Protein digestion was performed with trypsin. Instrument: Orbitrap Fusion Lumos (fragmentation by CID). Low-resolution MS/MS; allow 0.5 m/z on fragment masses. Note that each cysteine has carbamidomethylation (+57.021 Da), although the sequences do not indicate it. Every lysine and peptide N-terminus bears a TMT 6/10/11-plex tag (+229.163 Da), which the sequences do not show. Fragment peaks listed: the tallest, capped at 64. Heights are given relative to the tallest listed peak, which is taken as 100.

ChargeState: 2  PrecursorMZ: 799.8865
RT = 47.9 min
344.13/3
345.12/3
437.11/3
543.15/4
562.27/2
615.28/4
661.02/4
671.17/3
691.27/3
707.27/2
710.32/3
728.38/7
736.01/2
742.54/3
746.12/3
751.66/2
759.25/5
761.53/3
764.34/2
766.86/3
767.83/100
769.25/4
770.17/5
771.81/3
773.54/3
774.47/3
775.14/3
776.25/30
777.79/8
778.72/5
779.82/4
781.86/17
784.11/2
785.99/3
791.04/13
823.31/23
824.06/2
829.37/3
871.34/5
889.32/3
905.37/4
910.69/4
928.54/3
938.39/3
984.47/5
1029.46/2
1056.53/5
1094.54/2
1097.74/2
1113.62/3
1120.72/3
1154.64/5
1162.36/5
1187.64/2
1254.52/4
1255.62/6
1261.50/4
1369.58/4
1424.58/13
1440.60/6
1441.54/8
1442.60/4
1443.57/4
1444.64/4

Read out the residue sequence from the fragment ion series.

Neutral mass 1597.758 Da (precursor m/z 799.8865, 2+).

In the y series, reading runs from the C-terminus and begins at water plus a proton (19.018):
y? 437.11: +418.09 = an unassigned stretch
y? 710.32: +273.21 = perhaps C(+57.02) + L/I, or S + W (order unknown)
y? 823.31: +112.99 = L/I
y? 938.39: +115.08 = D
y? 1094.54: +156.15 = perhaps R, or G + V (order unknown)
y? 1254.52: +159.98 = C(+57.02)
Remaining mass between the last y ion and MH+: 344.25 = D with the terminal +229.16

b ladder (N-terminus first), start = proton (1.007):
b1 345.12: +344.11 = D with the terminal +229.16
b3 562.27: +217.15 = perhaps C(+57.02) + G (order unknown)
b5 776.25: +213.98 = perhaps D + V, or L/I + T (order unknown)
b6 889.32: +113.07 = L/I
b? 1162.36: +273.04 = perhaps C(+57.02) + L/I, or S + W (order unknown)
b? 1261.50: +99.14 = V
b? 1424.58: +163.08 = Y
Between the last b ion and the whole peptide (MH+ - H2O): 156.18 = R

From b 562.27, y 1094.54 and the neutral mass: 57.04 = G
From b 562.27, y 938.39 and the neutral mass: 99.11 = V

So far the sequence reads DCGVDL<273.04>VYR, with masses in place of the unread parts. L = Leu or Ile.

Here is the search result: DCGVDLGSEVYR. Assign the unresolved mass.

GSE weighs 273.096, for the gap of 273.04.
Total: 1597.761 Da calculated, 1597.758 Da from the precursor.

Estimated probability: 99%
Ion assignments: 345.12: b1+ | 437.11: y3+ | 562.27: b3+ | 710.32: y6+ | 776.25: b5+ | 791.04: p-H2O++ | 823.31: y7+ | 871.34: b6-H2O+ | 889.32: b6+ | 938.39: y8+ | 1094.54: y10+ | 1162.36: b9+ | 1254.52: y11+ | 1261.50: b10+ | 1424.58: b11+